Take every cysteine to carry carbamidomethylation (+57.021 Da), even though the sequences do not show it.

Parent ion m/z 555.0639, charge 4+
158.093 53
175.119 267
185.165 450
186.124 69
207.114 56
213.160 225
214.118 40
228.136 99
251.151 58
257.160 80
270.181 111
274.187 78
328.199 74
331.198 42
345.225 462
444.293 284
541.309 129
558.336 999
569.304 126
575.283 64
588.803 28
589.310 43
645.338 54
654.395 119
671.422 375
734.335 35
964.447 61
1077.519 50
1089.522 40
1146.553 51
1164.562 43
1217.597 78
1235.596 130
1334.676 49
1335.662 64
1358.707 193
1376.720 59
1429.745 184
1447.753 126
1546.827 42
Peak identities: y(1)-NH3 = 158.093, y(1) = 175.119, a(2) = 185.165, NV-CO internal = 186.124, b(2) = 213.160, NV internal = 214.118, IN internal = 228.136, y(2)-NH3 = 257.160, b(3) = 270.181, y(2) = 274.187, y(3)-NH3 = 328.199, y(3) = 345.225, y(4) = 444.293, y(5)-NH3 = 541.309, y(5) = 558.336, b(11)++ = 588.803, y(6)-NH3 = 654.395, y(6) = 671.422, b(13)-H2O = 1358.707, b(13) = 1376.720, b(14)-H2O = 1429.745, b(14) = 1447.753, b(15) = 1546.827
Likeliest peptide: IVGASKPHEQELSAVINVAVR
Probability: 99%
Calculated mass: 2216.2277 Da | Mass error: -0.5 ppm | Explained intensity: 81% | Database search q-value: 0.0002 | Neutral mass: 2216.226 Da | Order taken from the database: I1-V2, A4-E11, L12-S13

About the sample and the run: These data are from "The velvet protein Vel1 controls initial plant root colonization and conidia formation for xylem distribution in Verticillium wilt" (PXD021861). Material from Verticillium dahliae JR2 was analysed. Sample conditions: strain: JR2; material: mycelium; medium: potato dextrose medium; time: 72 h growth; extract: GFP-Trap affinity pull-down. Protease: trypsin. Which instrument? Q Exactive HF. Processing: isotope clusters collapsed and converted to charge 1; other peaks left as measured.